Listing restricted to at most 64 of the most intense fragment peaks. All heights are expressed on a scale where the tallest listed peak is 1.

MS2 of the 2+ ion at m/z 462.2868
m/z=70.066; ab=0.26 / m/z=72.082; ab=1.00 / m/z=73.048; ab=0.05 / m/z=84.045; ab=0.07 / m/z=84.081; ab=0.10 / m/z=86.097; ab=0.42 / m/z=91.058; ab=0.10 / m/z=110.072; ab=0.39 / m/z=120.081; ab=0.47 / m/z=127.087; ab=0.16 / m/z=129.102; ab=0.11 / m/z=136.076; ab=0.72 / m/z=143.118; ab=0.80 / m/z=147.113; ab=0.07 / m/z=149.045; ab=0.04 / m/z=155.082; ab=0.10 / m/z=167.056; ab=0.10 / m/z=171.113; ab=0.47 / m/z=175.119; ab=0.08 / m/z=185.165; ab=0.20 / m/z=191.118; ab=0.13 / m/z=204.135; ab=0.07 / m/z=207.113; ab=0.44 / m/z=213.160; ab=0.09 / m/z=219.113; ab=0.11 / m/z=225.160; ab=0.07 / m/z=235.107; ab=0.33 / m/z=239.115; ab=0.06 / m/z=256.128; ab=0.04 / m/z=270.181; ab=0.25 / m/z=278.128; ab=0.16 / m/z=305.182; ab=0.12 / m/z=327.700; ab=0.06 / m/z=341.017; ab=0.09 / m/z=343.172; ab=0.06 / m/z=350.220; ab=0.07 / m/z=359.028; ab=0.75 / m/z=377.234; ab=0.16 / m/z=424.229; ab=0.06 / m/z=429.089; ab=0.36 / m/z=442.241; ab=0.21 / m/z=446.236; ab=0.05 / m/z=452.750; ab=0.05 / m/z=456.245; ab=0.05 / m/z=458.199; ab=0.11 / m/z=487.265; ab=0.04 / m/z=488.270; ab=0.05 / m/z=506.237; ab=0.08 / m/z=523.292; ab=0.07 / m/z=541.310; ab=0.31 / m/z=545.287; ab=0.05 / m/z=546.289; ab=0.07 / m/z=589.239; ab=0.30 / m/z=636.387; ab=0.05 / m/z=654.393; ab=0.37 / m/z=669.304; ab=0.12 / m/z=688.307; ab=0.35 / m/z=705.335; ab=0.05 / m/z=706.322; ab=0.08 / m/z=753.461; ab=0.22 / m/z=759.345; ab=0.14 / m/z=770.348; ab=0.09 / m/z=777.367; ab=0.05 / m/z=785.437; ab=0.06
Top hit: GLVIVHTGK 0.99
Molecular formula: C42H74N12O11; Monoisotopic mass: 922.5600 Da; Intensity explained: 46%; Source protein: Corrinoid adenosyltransferase (Pden_2529, A1B522); Taxon: Paracoccus denitrificans; Observed mass: 922.559 Da; Residues the ladder does not order: G1-L2
Peak assignments: 72.08 imm(V), 84.08 imm(K-NH3), 86.10 imm(L/I), 110.07 imm(H), 129.10 y1-H2O, 143.12 a2, 147.11 y1, 171.11 b2, 185.17 internal-LV-CO, 204.14 y2, 213.16 internal-LV, 239.12 internal-HT, 270.18 b3, 305.18 y3, 327.70 y6^2+, 350.22 internal-IVH, 377.23 y7^2+, 424.23 y4-H2O, 442.24 y4, 541.31 y5, 636.39 y6-H2O, 654.39 y6, 753.46 y7

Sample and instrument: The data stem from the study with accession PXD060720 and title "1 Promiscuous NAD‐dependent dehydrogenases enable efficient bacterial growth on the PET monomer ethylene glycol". The sample was obtained from Paracoccus denitrificans SD1. The proteins were cleaved with trypsin. Instrument = Orbitrap Exploris 480; fragmentation = HCD.